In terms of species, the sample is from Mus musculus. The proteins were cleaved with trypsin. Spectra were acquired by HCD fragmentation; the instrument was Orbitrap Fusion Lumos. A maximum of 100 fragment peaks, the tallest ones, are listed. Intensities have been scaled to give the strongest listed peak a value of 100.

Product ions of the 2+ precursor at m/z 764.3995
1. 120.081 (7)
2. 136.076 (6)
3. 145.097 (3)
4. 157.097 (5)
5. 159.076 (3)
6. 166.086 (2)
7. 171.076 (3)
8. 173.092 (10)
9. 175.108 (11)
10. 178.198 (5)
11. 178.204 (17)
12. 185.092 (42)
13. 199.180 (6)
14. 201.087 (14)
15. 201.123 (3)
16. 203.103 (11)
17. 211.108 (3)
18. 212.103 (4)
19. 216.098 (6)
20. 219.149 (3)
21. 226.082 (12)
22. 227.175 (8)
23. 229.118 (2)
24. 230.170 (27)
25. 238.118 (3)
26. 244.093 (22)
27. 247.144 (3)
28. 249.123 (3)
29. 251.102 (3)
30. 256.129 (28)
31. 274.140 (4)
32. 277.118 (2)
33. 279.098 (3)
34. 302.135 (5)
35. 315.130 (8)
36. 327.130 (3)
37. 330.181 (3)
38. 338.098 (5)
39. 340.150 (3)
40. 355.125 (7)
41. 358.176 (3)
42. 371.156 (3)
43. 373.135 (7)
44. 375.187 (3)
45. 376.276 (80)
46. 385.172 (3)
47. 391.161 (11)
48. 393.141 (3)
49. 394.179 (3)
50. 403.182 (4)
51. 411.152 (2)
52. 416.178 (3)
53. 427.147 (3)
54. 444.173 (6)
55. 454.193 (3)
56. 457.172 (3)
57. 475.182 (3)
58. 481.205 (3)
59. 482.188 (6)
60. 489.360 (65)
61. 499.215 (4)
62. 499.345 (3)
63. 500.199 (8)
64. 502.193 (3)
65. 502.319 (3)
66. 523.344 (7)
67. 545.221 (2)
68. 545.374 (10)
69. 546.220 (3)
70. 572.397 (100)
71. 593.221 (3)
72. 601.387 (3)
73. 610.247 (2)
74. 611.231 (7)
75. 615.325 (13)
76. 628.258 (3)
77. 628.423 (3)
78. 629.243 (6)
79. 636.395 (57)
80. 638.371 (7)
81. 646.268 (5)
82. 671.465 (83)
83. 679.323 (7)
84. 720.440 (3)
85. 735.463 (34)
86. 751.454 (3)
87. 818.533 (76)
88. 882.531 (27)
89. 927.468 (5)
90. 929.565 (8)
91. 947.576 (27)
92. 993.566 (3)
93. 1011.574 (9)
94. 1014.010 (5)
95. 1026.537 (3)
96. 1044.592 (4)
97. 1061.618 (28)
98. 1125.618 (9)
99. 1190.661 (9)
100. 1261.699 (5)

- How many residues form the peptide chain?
  Length: 11 residues.

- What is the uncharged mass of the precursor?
  From (m/z − 1.00728) × 2 we get 1526.784 Da.

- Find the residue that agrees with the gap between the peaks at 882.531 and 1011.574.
  The peaks are 129.043 apart, matching glutamate (E) with residue mass 129.043.

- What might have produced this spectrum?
  TTAENEFVM(ox)LK(tmt)
Posterior probability: 99%

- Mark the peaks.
  y3-CH4SO+ 572.397 | y4-CH4SO+ 671.465 | y1+ 376.276 | y5-CH4SO+ 818.533 | y2+ 489.360 | y3+ 636.395 | b2-H2O+ 185.092 | y4+ 735.463 | y7-CH4SO+ 1061.618 | b3-H2O+ 256.129 | cleaved tag 230.170 | y5+ 882.531 | y6-CH4SO+ 947.576 | b2+ 203.103 | internal-NEF 391.161 | a2+ 175.108 | y6+ 1011.574 | y7+ 1125.618 | y8-CH4SO+ 1190.661 | internal-AEN 315.130 | b5-NH3+ 500.199 | internal-ENE-H2O 355.125 | internal-ENE 373.135 | imm(F) 120.081 | b6-NH3+ 629.243 | internal-AENE 444.173 | y9-CH4SO+ 1261.699 | b6+ 646.268 | internal-TAE 302.135 | b4+ 403.182 | b3+ 274.140 | b5-H2O+ 499.215 | y6-H2O+ 993.566 | b6-H2O+ 628.258 | a4+ 375.187 | internal-TAEN 416.178 | b4-H2O+ 385.172 | internal-FVM(ox) 394.179

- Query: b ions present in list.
  b2, b3, b4 and b6.

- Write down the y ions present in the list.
  y1, y2, y3, y4, y5, y6 and y7.